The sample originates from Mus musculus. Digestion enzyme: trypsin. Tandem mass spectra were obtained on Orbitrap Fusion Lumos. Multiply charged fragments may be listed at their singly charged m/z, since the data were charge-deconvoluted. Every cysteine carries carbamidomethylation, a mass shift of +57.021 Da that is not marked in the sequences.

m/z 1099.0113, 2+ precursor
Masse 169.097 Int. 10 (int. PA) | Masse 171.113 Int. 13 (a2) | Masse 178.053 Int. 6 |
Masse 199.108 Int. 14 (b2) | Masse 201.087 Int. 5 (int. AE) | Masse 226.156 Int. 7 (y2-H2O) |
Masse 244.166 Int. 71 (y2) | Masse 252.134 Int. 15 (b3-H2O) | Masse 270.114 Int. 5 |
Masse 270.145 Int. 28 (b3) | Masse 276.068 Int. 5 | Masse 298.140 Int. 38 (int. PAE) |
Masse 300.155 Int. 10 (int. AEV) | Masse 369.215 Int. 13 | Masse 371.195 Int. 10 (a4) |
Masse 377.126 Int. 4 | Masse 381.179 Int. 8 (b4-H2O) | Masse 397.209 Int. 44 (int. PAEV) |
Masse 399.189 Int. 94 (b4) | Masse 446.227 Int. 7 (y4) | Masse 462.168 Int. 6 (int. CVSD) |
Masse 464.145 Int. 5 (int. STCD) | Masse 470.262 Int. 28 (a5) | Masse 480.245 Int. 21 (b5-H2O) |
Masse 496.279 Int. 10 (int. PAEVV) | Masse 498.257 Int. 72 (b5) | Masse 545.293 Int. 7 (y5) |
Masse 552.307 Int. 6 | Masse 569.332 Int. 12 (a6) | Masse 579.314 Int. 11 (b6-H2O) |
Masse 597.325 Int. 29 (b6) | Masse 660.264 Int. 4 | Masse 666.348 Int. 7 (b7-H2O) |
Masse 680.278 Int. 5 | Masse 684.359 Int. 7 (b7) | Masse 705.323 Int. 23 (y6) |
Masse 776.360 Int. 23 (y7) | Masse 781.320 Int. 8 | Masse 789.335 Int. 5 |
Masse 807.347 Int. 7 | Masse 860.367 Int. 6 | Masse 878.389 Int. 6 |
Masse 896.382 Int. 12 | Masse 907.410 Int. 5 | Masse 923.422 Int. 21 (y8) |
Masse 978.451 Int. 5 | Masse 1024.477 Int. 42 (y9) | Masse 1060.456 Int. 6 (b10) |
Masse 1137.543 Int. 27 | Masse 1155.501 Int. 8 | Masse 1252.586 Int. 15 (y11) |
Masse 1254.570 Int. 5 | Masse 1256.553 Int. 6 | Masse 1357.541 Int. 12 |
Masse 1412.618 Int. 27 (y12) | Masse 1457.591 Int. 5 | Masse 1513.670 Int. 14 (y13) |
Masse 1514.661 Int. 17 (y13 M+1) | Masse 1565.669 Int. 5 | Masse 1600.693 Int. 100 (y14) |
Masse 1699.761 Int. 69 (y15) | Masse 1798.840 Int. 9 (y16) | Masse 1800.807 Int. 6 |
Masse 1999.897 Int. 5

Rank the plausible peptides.
TPAEVVSTCDITFACVSDPK - 99%

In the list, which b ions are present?
b2, b3, b4, b5, b6, b7 and b10.

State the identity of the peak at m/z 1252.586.
The ion observed at m/z 1252.586 is y11. It represents the last 11 residues (DITFACVSDPK), charge 1+.